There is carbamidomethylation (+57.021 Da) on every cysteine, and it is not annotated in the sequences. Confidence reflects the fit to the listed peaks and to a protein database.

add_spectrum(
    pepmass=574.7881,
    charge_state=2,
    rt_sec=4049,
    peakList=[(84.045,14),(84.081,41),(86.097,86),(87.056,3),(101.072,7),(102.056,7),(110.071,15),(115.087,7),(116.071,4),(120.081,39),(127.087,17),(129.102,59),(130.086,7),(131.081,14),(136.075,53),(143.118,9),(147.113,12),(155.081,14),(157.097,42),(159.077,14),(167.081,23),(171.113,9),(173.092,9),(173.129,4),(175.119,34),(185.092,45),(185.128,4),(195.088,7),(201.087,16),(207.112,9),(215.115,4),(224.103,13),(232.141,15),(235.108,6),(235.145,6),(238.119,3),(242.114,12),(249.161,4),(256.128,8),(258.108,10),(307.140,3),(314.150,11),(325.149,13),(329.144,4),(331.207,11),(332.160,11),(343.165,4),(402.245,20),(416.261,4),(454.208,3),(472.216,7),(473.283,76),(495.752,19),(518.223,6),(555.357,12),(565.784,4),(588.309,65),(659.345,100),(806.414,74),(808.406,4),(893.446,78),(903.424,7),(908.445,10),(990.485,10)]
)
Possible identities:
* TGPSFADAAVGR - 0.99
PTMs: none
Formula: C49H77N15O17
Precursor error: -0.5 ppm
Share of listed intensity explained: 72%
Measured neutral mass: 1147.562 Da
Order not shown by the fragments: T1-G2
Identified fragments:
- 175.119: y1 +R
- 232.141: y2 +G
- 331.207: y3 +V
- 402.245: y4 +A
- 473.283: y5 +A
- 588.309: y6 +D
- 659.345: y7 +A
- 806.414: y8 +F
- 893.446: y9 +S
- 495.752: y10(2+) +P
- 159.077: b2 +TG
- 256.128: b3 +P
- 343.165: b4 +S
- 215.115: y2-NH3
- 238.119: b3-H2O
- 325.149: b4-H2O
- 472.216: b5-H2O
- 131.081: a2
- 565.784: parent-H2O(2+)
- 127.087: internal GP-CO
- 129.102: internal VG-CO
- 143.118: internal AV-CO
- 155.081: internal GP
- 157.097: internal VG
- 167.081: internal PS-H2O
- 171.113: internal AV
- 185.092: internal PS
- 207.112: internal SF-CO
- 224.103: internal GPS-H2O
- 235.108: internal SF
- 242.114: internal GPS
- 258.108: internal ADA
- 314.150: internal PSF-H2O
- 329.144: internal ADAA
- 332.160: internal PSF
- 518.223: internal PSFAD
- 120.081: imm F

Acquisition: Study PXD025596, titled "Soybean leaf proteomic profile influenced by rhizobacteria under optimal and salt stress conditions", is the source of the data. The biological source of the sample is Glycine max. Sample conditions: material: leaf; setting: growth chamber, vermiculite; time: 28 days after planting. The protein sample was treated with trypsin for digestion. Note that the instrument was Q Exactive HF.